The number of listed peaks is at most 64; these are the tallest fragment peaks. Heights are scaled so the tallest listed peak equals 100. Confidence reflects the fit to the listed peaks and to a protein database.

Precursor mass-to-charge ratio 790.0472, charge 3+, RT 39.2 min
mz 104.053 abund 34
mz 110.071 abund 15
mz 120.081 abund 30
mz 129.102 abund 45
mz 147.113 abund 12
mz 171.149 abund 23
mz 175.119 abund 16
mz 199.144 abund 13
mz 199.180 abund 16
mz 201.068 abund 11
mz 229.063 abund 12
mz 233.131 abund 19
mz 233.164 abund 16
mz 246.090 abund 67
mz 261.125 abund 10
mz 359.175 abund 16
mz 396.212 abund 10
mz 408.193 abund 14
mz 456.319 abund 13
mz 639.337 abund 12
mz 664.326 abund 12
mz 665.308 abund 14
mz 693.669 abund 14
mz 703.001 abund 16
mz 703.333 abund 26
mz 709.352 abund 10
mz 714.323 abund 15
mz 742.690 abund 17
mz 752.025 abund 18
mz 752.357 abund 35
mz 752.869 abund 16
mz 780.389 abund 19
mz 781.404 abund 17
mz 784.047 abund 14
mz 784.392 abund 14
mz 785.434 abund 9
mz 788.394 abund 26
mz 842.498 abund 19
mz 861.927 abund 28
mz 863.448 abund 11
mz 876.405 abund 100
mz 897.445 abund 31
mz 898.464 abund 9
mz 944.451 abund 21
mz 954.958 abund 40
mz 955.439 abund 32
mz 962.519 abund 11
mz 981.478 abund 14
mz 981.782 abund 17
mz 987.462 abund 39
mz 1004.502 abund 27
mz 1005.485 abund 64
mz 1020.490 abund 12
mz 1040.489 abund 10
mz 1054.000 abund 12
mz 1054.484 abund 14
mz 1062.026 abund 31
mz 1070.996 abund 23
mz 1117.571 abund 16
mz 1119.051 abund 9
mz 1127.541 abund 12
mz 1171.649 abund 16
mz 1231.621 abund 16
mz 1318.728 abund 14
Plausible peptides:
- MNLTDAFASWNLKPDESTTAR (near certain, 99%)
Modified residues: none | Error: +1.4 ppm | Intensity explained: 45% | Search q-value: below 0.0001 | Protein's organism: Akkermansia muciniphila | Observed mass: 2367.120 Da
What each peak is: y8 = 876.405, b2 = 246.090, y18^2 = 1005.485, y17^2 = 954.958, M immonium = 104.053, y19^2 = 1062.026, y16^2 = 897.445, F immonium = 120.081, y15^2 = 861.927, y9 = 1004.502, y14^2 = 788.394, b3 = 359.175, y1 = 175.119, y11 = 1231.621, y13^2 = 752.869, precursor-18^3 = 784.047, b2-17 = 229.063, y6 = 664.326, y12^2 = 709.352, y20^2 = 1119.051

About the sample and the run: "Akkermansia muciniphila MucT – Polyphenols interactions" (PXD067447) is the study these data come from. Derived from Akkermansia muciniphila ATCC BAA-835. The sample: strain: MucT (ATCC BAA-835); material: cells; medium: basal medium; treatment: vehicle control; time: 21 h. Enzymatic digestion was performed using trypsin. Setup: Orbitrap Exploris 480, HCD.